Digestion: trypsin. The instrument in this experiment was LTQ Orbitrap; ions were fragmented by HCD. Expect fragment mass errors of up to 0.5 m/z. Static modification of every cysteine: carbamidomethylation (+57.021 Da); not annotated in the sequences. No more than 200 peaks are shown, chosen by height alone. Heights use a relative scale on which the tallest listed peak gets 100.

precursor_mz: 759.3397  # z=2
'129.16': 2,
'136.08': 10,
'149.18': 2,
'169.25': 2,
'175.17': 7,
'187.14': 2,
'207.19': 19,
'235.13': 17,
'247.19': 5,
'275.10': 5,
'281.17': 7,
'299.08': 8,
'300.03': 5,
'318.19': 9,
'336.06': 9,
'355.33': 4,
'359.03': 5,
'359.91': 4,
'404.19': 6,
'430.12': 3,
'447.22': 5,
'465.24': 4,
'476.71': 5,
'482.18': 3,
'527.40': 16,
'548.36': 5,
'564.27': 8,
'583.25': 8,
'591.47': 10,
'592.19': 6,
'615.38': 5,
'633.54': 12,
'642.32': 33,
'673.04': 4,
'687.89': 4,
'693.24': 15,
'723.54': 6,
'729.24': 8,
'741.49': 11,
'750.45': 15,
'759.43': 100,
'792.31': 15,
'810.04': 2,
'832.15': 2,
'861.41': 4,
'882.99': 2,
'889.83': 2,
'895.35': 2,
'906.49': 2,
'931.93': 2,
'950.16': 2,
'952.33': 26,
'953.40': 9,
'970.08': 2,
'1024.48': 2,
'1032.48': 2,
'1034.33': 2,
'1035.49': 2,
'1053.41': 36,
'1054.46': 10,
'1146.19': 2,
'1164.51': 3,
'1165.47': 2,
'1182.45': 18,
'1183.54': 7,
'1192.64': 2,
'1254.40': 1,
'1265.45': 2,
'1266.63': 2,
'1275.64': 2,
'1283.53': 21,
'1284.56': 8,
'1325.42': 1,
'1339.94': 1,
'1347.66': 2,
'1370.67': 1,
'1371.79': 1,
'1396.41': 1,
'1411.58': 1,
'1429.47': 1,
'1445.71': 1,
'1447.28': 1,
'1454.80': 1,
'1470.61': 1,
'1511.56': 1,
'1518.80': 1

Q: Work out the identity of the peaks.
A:
- 1053.41: y8
- 642.32: y10 2+
- 952.33: y7
- 1283.53: y10
- 207.19: a2
- 1182.45: y9
- 235.13: b2
- 527.40: y8 2+
- 792.31: y6
- 750.45: precursor-H2O 2+
- 693.24: y5
- 1054.46: y8 isotope
- 136.08: immonium Y
- 318.19: b3-H2O
- 953.40: y7 isotope
- 336.06: b3
- 1284.56: y10 isotope
- 564.27: y4
- 1183.54: y9 isotope
- 175.17: y1
- 592.19: y9 2+
- 404.19: y3
- 447.22: b4-H2O
- 476.71: y7 2+
- 465.24: b4
- 1164.51: y9-H2O
- 1265.45: y10-H2O
- 1325.42: b11-H2O

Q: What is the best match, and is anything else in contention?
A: AYTETCVECTKR [99%]

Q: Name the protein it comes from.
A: Vitellogenin 2 (vtg2, Q1MTC4), residues 199 to 210.

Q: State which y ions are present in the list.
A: y1, y3, y4, y5, y6, y7, y8, y9 and y10.